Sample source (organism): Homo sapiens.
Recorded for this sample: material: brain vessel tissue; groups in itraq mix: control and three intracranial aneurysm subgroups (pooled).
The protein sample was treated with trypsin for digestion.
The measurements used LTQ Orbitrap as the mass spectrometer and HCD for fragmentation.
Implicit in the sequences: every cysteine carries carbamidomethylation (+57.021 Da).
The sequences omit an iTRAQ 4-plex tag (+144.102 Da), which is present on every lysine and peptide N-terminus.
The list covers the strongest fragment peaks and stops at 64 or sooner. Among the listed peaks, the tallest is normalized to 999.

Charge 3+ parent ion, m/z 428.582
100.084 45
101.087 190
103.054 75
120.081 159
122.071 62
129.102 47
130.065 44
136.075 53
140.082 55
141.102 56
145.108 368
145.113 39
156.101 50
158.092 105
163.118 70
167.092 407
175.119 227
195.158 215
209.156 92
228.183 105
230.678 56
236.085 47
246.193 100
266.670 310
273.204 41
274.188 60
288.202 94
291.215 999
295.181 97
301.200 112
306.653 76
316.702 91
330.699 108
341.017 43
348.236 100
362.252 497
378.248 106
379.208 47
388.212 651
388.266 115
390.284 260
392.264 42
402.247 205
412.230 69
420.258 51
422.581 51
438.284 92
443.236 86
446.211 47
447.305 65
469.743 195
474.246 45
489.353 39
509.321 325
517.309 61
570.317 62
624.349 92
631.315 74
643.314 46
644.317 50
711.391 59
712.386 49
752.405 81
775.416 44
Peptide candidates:
1. KDGADFAK, 99%
Mods: only the fixed ones; Theoretical neutral mass: 1282.7247 Da; Backbone bonds with an ion: 7 of 7; Neutral mass: 1282.724 Da
Fragment ions: 291.215 (y1), 362.252 (y2), 509.321 (y3), 624.349 (y4), 752.405 (y6), 209.156 (b1^2+), 266.670 (b2^2+), 295.181 (b3^2+), 330.699 (b4^2+), 775.416 (b5), 388.212 (b5^2+), 273.204 (y1-18), 274.188 (y1-17), 379.208 (b5-18^2+), 422.581 (precursor-18^3+), 120.081 (imm F), 145.108 (whole tag)